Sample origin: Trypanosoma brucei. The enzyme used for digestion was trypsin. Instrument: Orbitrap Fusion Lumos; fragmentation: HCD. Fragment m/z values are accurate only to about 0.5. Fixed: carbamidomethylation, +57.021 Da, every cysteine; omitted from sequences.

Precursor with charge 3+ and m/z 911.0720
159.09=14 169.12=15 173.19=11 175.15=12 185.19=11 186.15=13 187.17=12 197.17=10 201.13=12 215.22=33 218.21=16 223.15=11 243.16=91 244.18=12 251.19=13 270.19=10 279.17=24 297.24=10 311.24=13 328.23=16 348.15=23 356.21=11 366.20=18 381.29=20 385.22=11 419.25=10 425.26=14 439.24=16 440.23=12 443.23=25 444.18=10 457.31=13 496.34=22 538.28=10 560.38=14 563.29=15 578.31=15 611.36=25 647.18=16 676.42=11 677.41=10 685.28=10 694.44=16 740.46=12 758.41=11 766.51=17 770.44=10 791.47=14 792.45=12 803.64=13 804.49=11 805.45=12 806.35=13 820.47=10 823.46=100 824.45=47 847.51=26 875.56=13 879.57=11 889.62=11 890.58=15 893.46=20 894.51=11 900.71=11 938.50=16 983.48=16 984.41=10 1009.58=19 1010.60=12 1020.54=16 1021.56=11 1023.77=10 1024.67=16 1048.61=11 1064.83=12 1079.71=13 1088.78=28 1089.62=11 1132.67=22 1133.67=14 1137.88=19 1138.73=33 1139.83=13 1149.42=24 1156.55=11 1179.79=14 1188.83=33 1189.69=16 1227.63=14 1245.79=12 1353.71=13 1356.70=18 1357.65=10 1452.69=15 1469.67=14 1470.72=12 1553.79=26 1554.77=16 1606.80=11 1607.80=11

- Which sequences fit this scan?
  GGQLTVEMDGHHLEAFADPDDDYAK (confidence 0.99)

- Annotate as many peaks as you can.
  215.22 is a3, 218.21 is y2, 243.16 is b3, 356.21 is b4, 381.29 is y3, 457.31 is b5, 496.34 is y4, 563.29 is b11(2+), 611.36 is y5, 805.45 is y7-H2O, 823.46 is y7, 824.45 is y7 13C, 938.50 is y8, 1009.58 is y9, 1010.60 is y9 13C, 1088.78 is y19(2+), 1156.55 is y10, 1188.83 is y21(2+), 1227.63 is y11, 1356.70 is y12, 1357.65 is y12 13C, 1469.67 is y13, 1470.72 is y13 13C, 1606.80 is y14, 1607.80 is y14 13C

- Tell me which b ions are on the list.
  b3, b4, b5 and b11.

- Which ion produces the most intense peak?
  m/z 823.46 is identified as y7, representing the last 7 residues (PDDDYAK), charge 1+.

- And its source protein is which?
  Cytochrome c oxidase subunit V, putative (Tb09.160.1820, Q38FK9), residues 105 to 129.